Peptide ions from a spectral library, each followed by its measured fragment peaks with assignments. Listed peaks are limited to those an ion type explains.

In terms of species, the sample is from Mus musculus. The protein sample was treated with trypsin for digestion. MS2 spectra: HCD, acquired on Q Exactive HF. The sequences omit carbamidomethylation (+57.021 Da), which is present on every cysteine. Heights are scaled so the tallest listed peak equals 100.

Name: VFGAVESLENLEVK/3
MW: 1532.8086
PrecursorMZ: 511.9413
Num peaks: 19
120.081 100 Imm-F
129.102 52 y1-18
130.086 37 y1-17
147.112 50 y1
219.149 47 a2
228.133 43 GAV internal
246.180 55 y2
247.142 22 b2
276.134 32 FGA internal
304.165 36 b3
347.208 22 a4
357.215 16 y3-18
375.199 29 b4
474.267 6 b5
602.352 28 y5
713.379 11 y6-18
731.388 51 y6
844.466 5 y7
931.506 13 y8
Match confidence: 99%

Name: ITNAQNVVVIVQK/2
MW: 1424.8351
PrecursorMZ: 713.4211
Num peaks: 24
129.102 16 y1-18
130.086 6 y1-17
147.112 13 y1
187.143 10 a2
197.127 7 b2-18
215.138 6 b2
257.159 7 y2-18
258.145 10 y2-17
275.170 7 y2
287.133 6 TNA internal
311.169 6 b3-18
313.184 6 NVV internal
314.145 3 NAQ internal
329.182 3 b3
341.217 100 IVQ internal
374.239 13 y3
412.252 3 NVVV internal
487.322 9 y4
586.388 8 y5
685.461 11 y6
784.522 5 y7
898.564 7 y8
1026.633 3 y9
1097.653 2 y10
Match confidence: 99%

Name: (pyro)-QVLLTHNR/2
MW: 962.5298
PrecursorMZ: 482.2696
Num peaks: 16
158.092 12 y1-17
175.118 56 y1
183.112 29 a2
211.107 4 b2
264.137 21 y4^2
272.134 9 y2-17
289.160 22 y2
296.195 4 a3
320.680 10 y5^2
324.191 17 b3
352.195 4 LTH internal
426.220 45 y3
510.243 10 y4-17
527.266 100 y4
640.351 47 y5
753.434 9 y6
Match confidence: 99%

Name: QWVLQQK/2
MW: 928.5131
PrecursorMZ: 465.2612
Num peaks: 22
129.102 100 y1-18
130.086 34 y1-17
147.112 38 y1
159.091 23 Imm-W
257.160 27 y2-18
258.143 53 y2-17
275.170 35 y2
287.149 25 a2
297.133 52 b2-18
298.115 21 b2-17
341.217 29 VLQ internal
385.218 38 y3-18
386.202 41 y3-17
396.202 44 b3-18
397.188 16 b3-17
403.227 14 y3
456.256 16 prec-18^2
499.286 11 y4-17
509.285 29 b4-18
516.312 61 y4
615.380 39 y5
637.346 18 b5-18
Match confidence: 99%